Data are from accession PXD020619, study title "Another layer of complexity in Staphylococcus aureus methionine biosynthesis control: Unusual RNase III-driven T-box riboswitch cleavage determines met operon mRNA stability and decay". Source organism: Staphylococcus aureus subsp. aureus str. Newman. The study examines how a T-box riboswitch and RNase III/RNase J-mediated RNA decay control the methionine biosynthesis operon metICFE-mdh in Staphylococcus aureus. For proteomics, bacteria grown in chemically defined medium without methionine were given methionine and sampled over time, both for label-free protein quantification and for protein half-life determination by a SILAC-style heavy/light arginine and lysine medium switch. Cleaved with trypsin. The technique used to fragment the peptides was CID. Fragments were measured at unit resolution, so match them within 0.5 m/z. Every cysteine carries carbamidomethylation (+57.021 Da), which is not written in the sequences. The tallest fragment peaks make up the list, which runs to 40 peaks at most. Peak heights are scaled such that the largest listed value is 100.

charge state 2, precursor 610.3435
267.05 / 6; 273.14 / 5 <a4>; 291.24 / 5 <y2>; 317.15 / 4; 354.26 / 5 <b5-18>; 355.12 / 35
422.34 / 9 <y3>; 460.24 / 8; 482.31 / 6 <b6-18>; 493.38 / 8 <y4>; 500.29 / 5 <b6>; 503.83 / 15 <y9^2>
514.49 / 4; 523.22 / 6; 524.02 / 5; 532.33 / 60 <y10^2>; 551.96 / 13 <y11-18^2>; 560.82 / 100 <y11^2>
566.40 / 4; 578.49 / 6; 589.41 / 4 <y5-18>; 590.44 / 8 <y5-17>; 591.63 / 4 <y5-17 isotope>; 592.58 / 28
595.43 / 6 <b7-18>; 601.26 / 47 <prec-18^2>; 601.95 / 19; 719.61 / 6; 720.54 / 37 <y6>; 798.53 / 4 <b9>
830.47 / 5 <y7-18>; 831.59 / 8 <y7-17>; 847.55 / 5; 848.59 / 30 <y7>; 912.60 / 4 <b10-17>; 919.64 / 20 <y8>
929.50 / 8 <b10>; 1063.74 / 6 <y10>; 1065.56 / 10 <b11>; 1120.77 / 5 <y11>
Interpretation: VGGSAQINAMK(+8)K(+8) [99%]
Chemical formula: C38[13C]12H90N12[15N]4O16S
Error: -0.1 ppm
Intensity explained: 76%
Bonds covered: 10 of 11
Protein: ATP synthase subunit alpha (atpA, A6QIU9)
Position in protein: 366-377
Species: Staphylococcus aureus
Order taken from the database: I7-N8